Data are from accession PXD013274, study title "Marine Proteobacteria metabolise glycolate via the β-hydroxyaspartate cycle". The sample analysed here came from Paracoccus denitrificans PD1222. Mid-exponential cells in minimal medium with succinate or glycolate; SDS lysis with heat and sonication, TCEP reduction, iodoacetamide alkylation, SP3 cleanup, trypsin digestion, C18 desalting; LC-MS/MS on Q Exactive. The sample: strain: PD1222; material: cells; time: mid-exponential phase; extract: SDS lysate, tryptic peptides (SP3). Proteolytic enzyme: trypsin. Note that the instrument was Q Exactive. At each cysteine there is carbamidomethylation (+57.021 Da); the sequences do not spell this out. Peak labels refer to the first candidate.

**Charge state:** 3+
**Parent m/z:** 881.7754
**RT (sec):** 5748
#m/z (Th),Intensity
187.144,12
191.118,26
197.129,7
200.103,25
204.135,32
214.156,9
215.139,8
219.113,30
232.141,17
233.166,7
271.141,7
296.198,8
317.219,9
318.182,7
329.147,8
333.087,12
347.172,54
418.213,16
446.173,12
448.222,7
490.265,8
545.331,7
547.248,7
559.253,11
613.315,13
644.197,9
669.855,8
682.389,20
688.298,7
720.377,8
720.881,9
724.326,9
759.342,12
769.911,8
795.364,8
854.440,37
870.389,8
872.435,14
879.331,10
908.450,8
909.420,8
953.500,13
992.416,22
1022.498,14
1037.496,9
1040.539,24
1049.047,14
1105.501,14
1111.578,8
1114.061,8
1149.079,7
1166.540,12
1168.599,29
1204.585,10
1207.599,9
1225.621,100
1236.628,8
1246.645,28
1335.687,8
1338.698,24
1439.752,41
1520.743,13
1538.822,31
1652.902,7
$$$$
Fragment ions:
204.135 → y2
317.219 → y3
545.331 → y5
682.389 → y6
854.440 → y8
953.500 → y9
1040.539 → y10
1111.578 → y11
1168.599 → y12
1225.621 → y13
613.315 → y13^2
1338.698 → y14
669.855 → y14^2
1439.752 → y15
720.377 → y15^2
1538.822 → y16
769.911 → y16^2
1049.047 → y21^2
1149.079 → y23^2
219.113 → b2
347.172 → b3
418.213 → b4
547.248 → b5
879.331 → b8
992.416 → b9
1105.501 → b10
1207.599 → y13-18
191.118 → a2
187.144 → int. TI-28
197.129 → int. TI-18
200.103 → int. AQ
215.139 → int. TI
271.141 → int. AQA
329.147 → int. QAE
333.087 → int. GCD
446.173 → int. GCDL
720.881 → y15^2+i
Matches: {"FAQAEGCDLIVTIGGASVGDHDLIGK": "99%"}
PTMs: only the fixed ones
Theoretical neutral mass: 2642.3010 Da
Backbone bonds with an ion: 19 of 25
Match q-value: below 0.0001
Source protein: Molybdopterin molybdenumtransferase (Pden_2141, A1B3Y9)
Residues: 226-251
Taxon: Paracoccus denitrificans
Stretches of unproven order: F1-A2, G6-D8, G19-D20, D22-L23, G25-K26
Looks chimeric with: QIGPSLEELAAEYEGR (2+, m/z 881.44): y2 232.141, y6 724.326, y7 795.364, y8 908.450, y9 1037.496, y10 1166.540